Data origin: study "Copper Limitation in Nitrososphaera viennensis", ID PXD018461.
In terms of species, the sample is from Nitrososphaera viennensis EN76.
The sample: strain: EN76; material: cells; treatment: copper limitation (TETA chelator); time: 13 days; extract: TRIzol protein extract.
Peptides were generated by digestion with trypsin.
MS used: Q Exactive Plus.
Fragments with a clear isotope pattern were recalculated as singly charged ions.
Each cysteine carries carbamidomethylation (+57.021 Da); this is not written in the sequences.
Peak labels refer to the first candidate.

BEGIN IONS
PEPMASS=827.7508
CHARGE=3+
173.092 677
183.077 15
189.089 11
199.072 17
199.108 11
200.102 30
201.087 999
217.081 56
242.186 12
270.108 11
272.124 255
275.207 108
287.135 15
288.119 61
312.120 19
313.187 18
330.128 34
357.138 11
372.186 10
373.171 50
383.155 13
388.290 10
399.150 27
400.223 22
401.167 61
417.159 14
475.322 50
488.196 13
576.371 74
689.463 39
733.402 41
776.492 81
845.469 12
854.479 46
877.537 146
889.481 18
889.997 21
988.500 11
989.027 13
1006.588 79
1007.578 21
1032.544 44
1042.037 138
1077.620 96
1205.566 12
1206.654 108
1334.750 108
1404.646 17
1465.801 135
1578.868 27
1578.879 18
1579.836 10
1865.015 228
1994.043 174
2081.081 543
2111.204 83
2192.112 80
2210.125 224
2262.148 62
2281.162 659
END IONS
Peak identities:
275.207  y(2)
388.290  y(3)
475.322  y(4)
576.371  y(5)
689.463  y(6)
776.492  y(7)
877.537  y(8)
1006.588  y(9)
1077.620  y(10)
1206.654  y(11)
1334.750  y(12)
1465.801  y(13)
733.402  y(13)++
1578.879  y(14)
889.481  y(16)++
1865.015  y(17)
1994.043  y(18)
2081.081  y(19)
2210.125  y(20)
2281.162  y(21)
201.087  b(2)
272.124  b(3)
401.167  b(4)
488.196  b(5)
1404.646  b(13)
845.469  y(15)-NH3++
989.027  y(18)-NH3++
1032.544  y(19)-NH3++
2192.112  y(20)-H2O
183.077  b(2)-H2O
383.155  b(4)-H2O
173.092  a(2)
373.171  a(4)
189.089  TS internal
199.072  ES-H2O internal
200.102  AQ internal
217.081  ES internal
242.186  IK internal
270.108  AES-H2O internal
287.135  SAQ internal
288.119  AES internal
312.120  EAE-H2O internal
313.187  AQI internal
330.128  EAE internal
400.223  SAQI internal
417.159  EAES internal
Top candidate: AEAESESAQIMKEAETSLTSIKK
Certainty: 99%
Runners-up: none
Modified residues: none | Elemental formula: C103H177N27O41S | Precursor error: -0.4 ppm | Cleavages seen: 19 of 22 | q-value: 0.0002 | Protein: Uncharacterized protein (NVIE_018270, A0A060HSE2) | Species: Nitrososphaera viennensis | Order not shown by the fragments: A1-E2, A8-Q9